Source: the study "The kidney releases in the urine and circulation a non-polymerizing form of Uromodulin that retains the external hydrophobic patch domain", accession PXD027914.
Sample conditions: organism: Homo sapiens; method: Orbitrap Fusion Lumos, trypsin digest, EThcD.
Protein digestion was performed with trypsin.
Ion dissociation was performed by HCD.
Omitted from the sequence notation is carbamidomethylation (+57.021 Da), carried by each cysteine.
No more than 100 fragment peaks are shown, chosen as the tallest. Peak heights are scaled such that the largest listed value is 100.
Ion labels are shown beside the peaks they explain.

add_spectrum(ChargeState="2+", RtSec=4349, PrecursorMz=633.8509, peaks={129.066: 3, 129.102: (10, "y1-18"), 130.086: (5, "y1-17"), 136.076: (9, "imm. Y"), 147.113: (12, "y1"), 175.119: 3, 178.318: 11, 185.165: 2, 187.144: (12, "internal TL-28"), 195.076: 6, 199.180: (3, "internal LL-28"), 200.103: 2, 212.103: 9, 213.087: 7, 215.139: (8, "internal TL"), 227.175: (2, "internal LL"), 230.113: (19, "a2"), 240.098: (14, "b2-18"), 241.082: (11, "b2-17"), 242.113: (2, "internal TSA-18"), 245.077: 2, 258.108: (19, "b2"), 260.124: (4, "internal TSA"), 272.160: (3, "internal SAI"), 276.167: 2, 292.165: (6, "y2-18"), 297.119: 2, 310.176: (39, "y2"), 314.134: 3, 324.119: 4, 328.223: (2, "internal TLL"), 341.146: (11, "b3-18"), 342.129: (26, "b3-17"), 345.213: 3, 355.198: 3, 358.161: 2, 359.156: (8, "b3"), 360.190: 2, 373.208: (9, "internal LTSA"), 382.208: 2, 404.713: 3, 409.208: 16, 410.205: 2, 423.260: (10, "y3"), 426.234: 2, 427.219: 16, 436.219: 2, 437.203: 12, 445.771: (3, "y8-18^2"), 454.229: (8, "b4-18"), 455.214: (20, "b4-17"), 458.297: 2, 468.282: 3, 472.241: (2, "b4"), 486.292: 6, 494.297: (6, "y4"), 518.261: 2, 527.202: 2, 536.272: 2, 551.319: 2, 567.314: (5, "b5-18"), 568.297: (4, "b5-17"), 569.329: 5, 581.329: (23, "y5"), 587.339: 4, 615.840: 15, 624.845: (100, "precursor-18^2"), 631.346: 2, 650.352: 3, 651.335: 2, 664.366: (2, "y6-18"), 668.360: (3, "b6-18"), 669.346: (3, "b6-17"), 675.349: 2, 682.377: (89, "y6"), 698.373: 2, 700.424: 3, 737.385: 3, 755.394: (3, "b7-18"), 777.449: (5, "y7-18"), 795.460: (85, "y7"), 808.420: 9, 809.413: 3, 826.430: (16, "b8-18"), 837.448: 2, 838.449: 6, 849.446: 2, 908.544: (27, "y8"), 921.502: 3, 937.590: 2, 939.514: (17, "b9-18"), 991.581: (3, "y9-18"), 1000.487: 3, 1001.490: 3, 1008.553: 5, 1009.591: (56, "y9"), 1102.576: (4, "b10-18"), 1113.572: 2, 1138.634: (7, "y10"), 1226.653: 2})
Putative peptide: QETLLTSAIYK
ID confidence: firm, 99%
Calculated mass: 1265.6867 Da; Share of listed intensity explained: 77%; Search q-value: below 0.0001; Neutral mass: 1265.687 Da